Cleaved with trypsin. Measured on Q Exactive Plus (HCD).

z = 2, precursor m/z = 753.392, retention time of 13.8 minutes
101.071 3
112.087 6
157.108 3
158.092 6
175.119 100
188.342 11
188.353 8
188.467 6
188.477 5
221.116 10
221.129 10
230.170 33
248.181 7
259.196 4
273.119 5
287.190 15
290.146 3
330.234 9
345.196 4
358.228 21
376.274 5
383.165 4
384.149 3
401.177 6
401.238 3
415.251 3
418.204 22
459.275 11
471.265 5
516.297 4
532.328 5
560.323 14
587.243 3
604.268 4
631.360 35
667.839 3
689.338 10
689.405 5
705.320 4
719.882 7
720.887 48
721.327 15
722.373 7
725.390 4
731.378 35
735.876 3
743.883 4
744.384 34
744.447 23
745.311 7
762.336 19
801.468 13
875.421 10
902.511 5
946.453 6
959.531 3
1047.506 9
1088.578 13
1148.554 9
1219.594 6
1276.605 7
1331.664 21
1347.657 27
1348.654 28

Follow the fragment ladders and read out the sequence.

The precursor has m/z 753.392 and charge 2+, which gives a neutral mass of 1504.769 Da.

y ions in order from the C-terminus, measured from water plus a proton (19.018):
y1 175.119: +156.101 = R
y2 290.146: +115.027 = D
y3 418.204: +128.058 = Q
y 604.268: +186.064 = a gap that could be W, or A + D, or E + G
y 705.320: +101.052 = T
y 762.336: +57.016 = G
y 875.421: +113.085 = L/I
y 946.453: +71.032 = A
y 1047.506: +101.053 = T
y 1148.554: +101.048 = T
y 1219.594: +71.040 = A
From: last y ion; to: whole peptide (MH+); difference: 286.18 = G with the terminal +229.16

For the b series, read from the N-terminus and start from a proton (1.007):
b1 287.190: +286.183 = G with the terminal +229.16
b2 358.228: +71.038 = A
b3 459.275: +101.047 = T
b4 560.323: +101.048 = T
b5 631.360: +71.037 = A
b6 744.447: +113.087 = L/I
b7 801.468: +57.021 = G
b8 902.511: +101.043 = T
b9 959.531: +57.020 = G
b10 1088.578: +129.047 = E
b12 1331.664: +243.086 = a gap that could be D + Q, or E + N, or G + W
Gap from the last b ion to MH+ - H2O: 156.10 = R

The matched sequence, [+229.1629]-GATTAIGTGEQDR, has a theoretical mass of 1504.768 Da. The steps do not tell L from I, so the letters chosen there are not shown by the ladders.

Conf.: 0.99
Assigned peaks: 101.071 [Q immonium], 112.087 [R-NH3 immonium], 157.108 [y1-H2O+], 158.092 [y1-NH3+], 175.119 [y1+], 230.170 [whole tag], 259.196 [a1+], 273.119 [y2-NH3+], 287.190 [b1+], 290.146 [y2+], 330.234 [a2+], 358.228 [b2+], 401.177 [y3-NH3+], 418.204 [y3+], 459.275 [b3+], 532.328 [a4+], 560.323 [b4+], 587.243 [y5-NH3+], 604.268 [y5+], 631.360 [b5+], 705.320 [y6+], 744.384 [prec-H2O++], 744.447 [b6+], 745.311 [y7-NH3+], 762.336 [y7+], 801.468 [b7+], 875.421 [y8+], 902.511 [b8+], 946.453 [y9+], 959.531 [b9+], 1047.506 [y10+], 1088.578 [b10+], 1148.554 [y11+], 1219.594 [y12+], 1331.664 [b12+]